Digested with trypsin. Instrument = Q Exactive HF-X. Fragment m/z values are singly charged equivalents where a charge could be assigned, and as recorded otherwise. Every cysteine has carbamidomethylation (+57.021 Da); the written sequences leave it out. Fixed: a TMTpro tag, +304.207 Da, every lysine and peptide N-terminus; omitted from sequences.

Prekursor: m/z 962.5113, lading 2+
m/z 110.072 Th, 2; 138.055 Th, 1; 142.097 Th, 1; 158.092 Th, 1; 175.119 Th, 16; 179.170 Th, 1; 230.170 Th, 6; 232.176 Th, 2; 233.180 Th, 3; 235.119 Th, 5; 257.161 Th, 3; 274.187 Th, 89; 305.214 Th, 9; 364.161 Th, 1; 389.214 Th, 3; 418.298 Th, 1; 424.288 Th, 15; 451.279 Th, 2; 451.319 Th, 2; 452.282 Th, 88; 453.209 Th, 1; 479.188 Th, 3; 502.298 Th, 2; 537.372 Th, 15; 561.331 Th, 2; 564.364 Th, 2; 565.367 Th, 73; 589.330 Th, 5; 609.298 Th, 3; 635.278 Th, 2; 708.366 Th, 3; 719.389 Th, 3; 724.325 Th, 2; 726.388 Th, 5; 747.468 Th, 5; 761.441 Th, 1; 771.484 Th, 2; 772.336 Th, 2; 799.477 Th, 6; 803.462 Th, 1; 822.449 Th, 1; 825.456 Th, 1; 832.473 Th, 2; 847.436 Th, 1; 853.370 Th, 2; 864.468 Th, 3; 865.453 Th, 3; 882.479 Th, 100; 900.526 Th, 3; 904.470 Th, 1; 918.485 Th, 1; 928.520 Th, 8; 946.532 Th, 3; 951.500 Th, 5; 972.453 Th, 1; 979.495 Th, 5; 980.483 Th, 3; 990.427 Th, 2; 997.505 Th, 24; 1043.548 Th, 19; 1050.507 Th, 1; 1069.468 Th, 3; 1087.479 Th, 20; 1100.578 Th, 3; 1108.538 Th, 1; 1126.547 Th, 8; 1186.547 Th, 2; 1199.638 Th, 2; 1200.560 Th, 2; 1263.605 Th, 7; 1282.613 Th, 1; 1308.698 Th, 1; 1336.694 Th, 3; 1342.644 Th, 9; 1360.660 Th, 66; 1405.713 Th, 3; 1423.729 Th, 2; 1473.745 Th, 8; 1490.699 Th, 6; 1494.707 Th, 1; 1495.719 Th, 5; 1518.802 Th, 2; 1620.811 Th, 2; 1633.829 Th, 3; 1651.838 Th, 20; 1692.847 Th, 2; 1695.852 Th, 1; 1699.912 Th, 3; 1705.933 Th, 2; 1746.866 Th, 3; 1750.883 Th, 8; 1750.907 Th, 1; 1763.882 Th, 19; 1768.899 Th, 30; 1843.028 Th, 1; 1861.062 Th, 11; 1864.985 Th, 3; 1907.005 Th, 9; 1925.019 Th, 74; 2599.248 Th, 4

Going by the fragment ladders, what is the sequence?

Neutral mass 1923.008 Da (precursor m/z 962.5113, 2+).

In the y series, reading runs from the C-terminus and begins at water plus a proton (19.018):
y1 175.119: +156.101 = R
y2 274.187: +99.068 = V
y3 389.214: +115.027 = D
y4 502.298: +113.084 = L/I
y5 589.330: +87.032 = S
y6 726.388: +137.058 = H
y7 825.456: +99.068 = V
y8 882.479: +57.023 = G
Mass difference, last y ion to MH+: 1041.54 = a gap, not read here

b series from the N-terminal end, starting value H+ (1.007):
b1 452.282: +451.275 = F with the terminal +304.21
b2 565.367: +113.085 = L/I
b4 799.477: +234.110 = maybe A + Y, or F + S, or H + P; order not shown
b5 928.520: +129.043 = E

Given the precursor mass, the b ion at 928.520 and the y ion at 882.479 break bonds that are 114.02 apart: N

Result: FL<234.110>ENGVHSLDVR, incomplete where a mass is shown. Leu and Ile weigh the same, so both are written L.

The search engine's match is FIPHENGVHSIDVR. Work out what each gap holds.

The gap of 234.110 is PH, calculated 234.112.
Calculated mass 1923.029 Da; observed 1923.008 Da.

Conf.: very likely, 90%
Ions assigned: Imm-H = 110.072, y1-NH3 = 158.092, y1 = 175.119, PH internal = 235.119, y2-NH3 = 257.161, y2 = 274.187, whole tag = 305.214, PHE internal = 364.161, y3 = 389.214, a1 = 424.288, b1 = 452.282, HSID internal = 453.209, y4 = 502.298, a2 = 537.372, b2 = 565.367, y5 = 589.330, y6 = 726.388, a4 = 771.484, b4 = 799.477, y7 = 825.456, y8-H2O = 864.468, y8-NH3 = 865.453, y8 = 882.479, a5 = 900.526, b5 = 928.520, y9-NH3 = 979.495, y10-NH3 = 1108.538, y12-NH3 = 1342.644, b10-NH3 = 1405.713, b11-NH3 = 1518.802, b12-NH3 = 1633.829